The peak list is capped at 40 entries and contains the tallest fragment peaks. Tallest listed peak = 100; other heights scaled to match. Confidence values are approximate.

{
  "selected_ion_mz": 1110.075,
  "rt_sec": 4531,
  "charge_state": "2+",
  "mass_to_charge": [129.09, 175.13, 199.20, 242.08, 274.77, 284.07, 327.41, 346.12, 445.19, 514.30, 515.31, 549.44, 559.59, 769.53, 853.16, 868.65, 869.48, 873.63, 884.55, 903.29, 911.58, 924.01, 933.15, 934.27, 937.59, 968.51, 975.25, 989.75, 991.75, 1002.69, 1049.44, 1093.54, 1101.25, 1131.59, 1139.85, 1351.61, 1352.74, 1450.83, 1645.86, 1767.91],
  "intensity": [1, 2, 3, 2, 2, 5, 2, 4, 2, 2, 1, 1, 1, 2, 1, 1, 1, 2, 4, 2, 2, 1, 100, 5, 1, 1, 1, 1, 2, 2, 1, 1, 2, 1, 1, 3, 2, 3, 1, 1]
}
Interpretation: LIGAPPGYVGYEEGGALTEAVR
Assignment confidence: strong, 90%
Formula: C100H155N25O32; Calculated monoisotopic mass: 2218.1270 Da; Backbone bonds with an ion: 6 of 21; Protein match: Chaperone protein ClpB (clpB, B7L2I0); Position in protein: 650-671; Species: Methylorubrum extorquens; Precursor neutral mass: 2218.135 Da; Order taken from the database: L1-G3, P6-Y8, G10-E12, E13-R22
Assignments:
199.20 a2
284.07 b3
884.55 y17^2+
933.15 y18^2+
1002.69 y10
1351.61 y13
1352.74 y13 isotope
1450.83 y14

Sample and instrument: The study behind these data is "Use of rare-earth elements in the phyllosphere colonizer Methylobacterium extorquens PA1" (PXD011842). This one is from Methylorubrum extorquens PA1. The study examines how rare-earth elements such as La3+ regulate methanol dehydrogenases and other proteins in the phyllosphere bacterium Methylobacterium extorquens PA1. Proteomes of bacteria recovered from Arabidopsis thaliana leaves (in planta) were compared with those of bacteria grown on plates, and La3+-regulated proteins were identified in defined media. The peptides result from digestion with trypsin. Instrument: Orbitrap Fusion, HCD. Fragment m/z values are accurate only to about 0.5.